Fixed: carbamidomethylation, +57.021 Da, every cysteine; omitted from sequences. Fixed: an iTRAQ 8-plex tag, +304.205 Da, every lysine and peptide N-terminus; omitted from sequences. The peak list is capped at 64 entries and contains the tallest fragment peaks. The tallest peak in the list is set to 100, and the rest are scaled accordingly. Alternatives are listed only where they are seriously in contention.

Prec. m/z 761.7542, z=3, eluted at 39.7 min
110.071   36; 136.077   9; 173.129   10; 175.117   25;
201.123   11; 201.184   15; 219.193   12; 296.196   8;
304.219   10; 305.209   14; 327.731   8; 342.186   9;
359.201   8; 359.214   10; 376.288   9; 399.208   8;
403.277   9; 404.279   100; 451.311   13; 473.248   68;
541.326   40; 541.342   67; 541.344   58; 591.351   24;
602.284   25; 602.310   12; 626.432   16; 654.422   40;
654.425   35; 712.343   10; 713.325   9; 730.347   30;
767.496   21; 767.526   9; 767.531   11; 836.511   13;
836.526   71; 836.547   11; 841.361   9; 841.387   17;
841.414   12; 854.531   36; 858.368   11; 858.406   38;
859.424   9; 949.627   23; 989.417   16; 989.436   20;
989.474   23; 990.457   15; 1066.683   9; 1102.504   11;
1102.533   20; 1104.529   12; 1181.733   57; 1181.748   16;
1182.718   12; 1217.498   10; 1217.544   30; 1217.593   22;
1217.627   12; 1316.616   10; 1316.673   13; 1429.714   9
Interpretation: VHLLSLVDLMQQEGGPSR [99%]
Modified residues: only the fixed ones
Molecular formula: C92[13C]7H167N28[15N]O30S
Monoisotopic mass: 2282.2360 Da
Error: +2.1 ppm
Bond coverage: 15 of 17
Species: Felis catus
Precursor neutral mass: 2282.241 Da
Fragment annotation: 175.12 y1 | 359.20 y3 | 473.25 y5 | 602.28 y6 | 730.35 y7 | 858.41 y8 | 989.44 y9 | 1102.53 y10 | 1217.54 y11 | 1316.62 y12 | 1429.71 y13 | 404.28 b1 | 541.34 b2 | 654.43 b3 | 767.50 b4 | 854.53 b5 | 1066.68 b7 | 1181.73 b8 | 591.35 b8++ | 712.34 y7-H2O | 713.33 y7-NH3 | 841.39 y8-NH3 | 836.53 b5-H2O | 949.63 b6-H2O | 376.29 a1 | 626.43 a3 | 173.13 internal-LS-CO | 201.12 internal-LS | 110.07 Imm-H | 305.21 cleaved tag

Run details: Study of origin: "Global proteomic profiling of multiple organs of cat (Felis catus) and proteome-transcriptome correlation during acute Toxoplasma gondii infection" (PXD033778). The sample is from Felis catus. The digestion used trypsin. Acquisition instrument: TripleTOF 5600.